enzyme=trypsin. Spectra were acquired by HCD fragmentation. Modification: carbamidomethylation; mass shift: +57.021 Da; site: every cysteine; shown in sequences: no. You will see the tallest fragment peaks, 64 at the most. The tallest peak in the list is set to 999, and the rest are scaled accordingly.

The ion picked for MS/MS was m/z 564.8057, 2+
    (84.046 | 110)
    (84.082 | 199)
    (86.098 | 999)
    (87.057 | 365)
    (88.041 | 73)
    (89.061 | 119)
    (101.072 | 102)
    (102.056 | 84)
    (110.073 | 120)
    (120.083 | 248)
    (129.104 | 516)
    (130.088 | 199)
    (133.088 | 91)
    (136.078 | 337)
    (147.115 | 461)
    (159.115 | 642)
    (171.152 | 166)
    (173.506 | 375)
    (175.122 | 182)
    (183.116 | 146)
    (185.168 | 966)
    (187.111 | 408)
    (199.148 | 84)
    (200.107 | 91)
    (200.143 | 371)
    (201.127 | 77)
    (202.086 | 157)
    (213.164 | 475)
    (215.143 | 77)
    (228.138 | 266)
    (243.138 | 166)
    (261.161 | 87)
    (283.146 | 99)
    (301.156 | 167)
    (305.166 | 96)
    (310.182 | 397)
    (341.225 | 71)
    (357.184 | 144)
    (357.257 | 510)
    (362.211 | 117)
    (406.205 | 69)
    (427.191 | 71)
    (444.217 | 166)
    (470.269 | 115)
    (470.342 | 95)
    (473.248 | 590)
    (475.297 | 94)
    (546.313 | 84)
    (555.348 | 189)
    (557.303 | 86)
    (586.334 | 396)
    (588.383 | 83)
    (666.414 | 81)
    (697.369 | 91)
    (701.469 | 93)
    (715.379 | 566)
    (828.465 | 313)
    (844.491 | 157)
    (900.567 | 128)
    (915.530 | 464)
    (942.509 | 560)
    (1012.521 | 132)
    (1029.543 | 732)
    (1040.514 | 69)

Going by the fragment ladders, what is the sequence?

Precursor (2+) at m/z 564.8057: neutral mass 1127.597 Da.

y-ion series, C-terminus onward, starting at 19.018 (water plus a proton):
y1 147.115: +128.097 = K
y2 310.182: +163.067 = Y
y3 473.248: +163.066 = Y
y4 586.334: +113.086 = L/I
y5 715.379: +129.045 = E
y6 828.465: +113.086 = L/I
y7 942.509: +114.044 = N
y8 1029.543: +87.034 = S
Gap from the last y ion to MH+: 99.06 = V

b series, read from the N-terminus, starting from a proton (1.007):
b2 187.111: +186.104 = a gap that may be S + V (this step gives no order)
b3 301.156: +114.045 = N

matched_peptide = VSNLEIYYK; calculated_mass = 1127.586 Da. The ladders do not distinguish L from I.

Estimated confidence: 0.99
Interpreted peaks: Imm-E-H2O (84.046); Imm-K-NH3 (84.082); Imm-L/I (86.098); Imm-N (87.057); Imm-E (102.056); y1-H2O (129.104); y1-NH3 (130.088); Imm-Y (136.078); y1 (147.115); a2 (159.115); b2 (187.111); internal-NL-CO (200.143); internal-SN (202.086); internal-LE-CO (215.143); internal-NL (228.138); internal-LE (243.138); b3-H2O (283.146); b3 (301.156); y2 (310.182); internal-NLE (357.184); internal-EIY (406.205); internal-SNLE (444.217); internal-NLEI (470.269); y3 (473.248); y4 (586.334); y5-H2O (697.369); y5 (715.379); y6 (828.465); y7 (942.509); y8-NH3 (1012.521); y8 (1029.543)